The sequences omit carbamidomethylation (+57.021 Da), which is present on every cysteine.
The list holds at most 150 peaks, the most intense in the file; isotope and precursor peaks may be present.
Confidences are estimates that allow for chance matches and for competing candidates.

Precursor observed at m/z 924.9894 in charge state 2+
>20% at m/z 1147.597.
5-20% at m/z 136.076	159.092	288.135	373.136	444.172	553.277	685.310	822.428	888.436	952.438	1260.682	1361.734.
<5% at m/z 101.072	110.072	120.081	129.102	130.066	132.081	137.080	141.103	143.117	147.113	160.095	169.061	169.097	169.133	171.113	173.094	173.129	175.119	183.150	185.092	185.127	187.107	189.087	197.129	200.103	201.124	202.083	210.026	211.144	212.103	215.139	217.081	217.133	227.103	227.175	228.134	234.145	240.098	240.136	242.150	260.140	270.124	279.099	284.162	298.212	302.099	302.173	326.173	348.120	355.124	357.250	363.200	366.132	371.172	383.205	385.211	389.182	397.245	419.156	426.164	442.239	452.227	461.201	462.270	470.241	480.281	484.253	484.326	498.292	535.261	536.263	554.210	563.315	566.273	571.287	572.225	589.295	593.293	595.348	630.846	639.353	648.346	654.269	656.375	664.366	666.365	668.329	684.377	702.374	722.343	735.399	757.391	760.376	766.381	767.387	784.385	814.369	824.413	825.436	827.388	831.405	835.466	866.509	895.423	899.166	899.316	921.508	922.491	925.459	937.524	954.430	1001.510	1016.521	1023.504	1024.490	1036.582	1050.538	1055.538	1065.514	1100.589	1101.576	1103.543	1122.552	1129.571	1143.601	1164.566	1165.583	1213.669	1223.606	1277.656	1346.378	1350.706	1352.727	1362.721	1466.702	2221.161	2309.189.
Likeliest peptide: SLTWTLPEVSATTVSTR
Confidence: high
Modified residues: none | Molecular formula: C81H133N21O28 | Theoretical neutral mass: 1847.9629 Da | Bonds covered: 14 of 16 | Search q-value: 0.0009 | Protein match: Uncharacterized protein (Tb09.160.2130, Q38FI0) | Protein positions: 107-123 | Species: Trypanosoma brucei | Neutral mass: 1847.964 Da | Termini: one end was not made by the enzyme | Order not fixed by the main ion series: S1-L2, S15-T16
Annotation:
y11 1147.60
y12 1260.68
imm. W 159.09
y8 822.43
int. TW 288.14
y13 1361.73
int. TWT-H2O 371.17
y1 175.12
b3 302.17
b5-H2O 571.29
b4-H2O 470.24
b3-H2O 284.16
b2 201.12
int. TW-H2O 270.12
b6-H2O 684.38
a2 173.13
y9 921.51
b5 589.30
y3 363.20
int. TWT 389.18
int. LT-H2O 197.13
int. LT 215.14
y4 462.27
int. PEV 326.17
int. VS-H2O 169.10
y10 1050.54
int. PE 227.10
int. TW-CO 260.14
y6 664.37
y7 735.40
int. LP-CO 183.15
int. LP 211.14
imm. W isotope 160.10
y5 563.32
y12^2 630.85
int. VS 187.11
int. ST 189.09
int. AT 173.09

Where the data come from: The sample was sourced from Trypanosoma brucei. Recorded for this sample: material: cells; time: bloodstream form. Cleavage enzyme: trypsin. Instrument = Q Exactive. Fragments with a clear isotope pattern were recalculated as singly charged ions.